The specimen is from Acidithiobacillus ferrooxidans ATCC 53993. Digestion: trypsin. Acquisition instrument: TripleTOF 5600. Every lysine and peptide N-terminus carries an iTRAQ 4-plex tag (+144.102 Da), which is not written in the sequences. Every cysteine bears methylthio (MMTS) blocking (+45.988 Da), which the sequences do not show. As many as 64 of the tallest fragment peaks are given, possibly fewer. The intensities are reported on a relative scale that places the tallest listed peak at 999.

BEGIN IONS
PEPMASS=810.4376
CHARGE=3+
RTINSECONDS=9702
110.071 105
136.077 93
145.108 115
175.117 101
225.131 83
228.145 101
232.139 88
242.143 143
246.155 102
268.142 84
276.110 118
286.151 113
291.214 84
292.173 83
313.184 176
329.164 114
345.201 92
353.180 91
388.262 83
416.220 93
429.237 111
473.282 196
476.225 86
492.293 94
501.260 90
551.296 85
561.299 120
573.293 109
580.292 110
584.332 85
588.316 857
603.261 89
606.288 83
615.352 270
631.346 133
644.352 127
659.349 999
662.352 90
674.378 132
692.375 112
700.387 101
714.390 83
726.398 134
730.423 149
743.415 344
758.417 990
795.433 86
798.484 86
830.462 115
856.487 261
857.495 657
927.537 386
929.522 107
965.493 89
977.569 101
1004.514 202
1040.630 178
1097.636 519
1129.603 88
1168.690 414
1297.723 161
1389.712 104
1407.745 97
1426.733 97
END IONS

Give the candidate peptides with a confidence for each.
- TLNDAVVM(ox)QEAGLAIQALQQR (very strong)

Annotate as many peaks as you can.
145.11 -> whole tag, 175.12 -> y1, 246.16 -> b1, 286.15 -> y2-NH3, 313.18 -> AIQ internal, 473.28 -> b3, 588.32 -> b4, 615.35 -> y5, 659.35 -> b5, 726.40 -> y6-NH3, 730.42 -> a6, 743.42 -> y6, 758.42 -> b6, 856.49 -> y7, 857.50 -> b7, 927.54 -> y8, 1004.51 -> b8, 1040.63 -> y9, 1097.64 -> y10, 1168.69 -> y11, 1297.72 -> y12, 1407.75 -> y13-H2O

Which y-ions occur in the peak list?
y1, y5, y6, y7, y8, y9, y10, y11 and y12.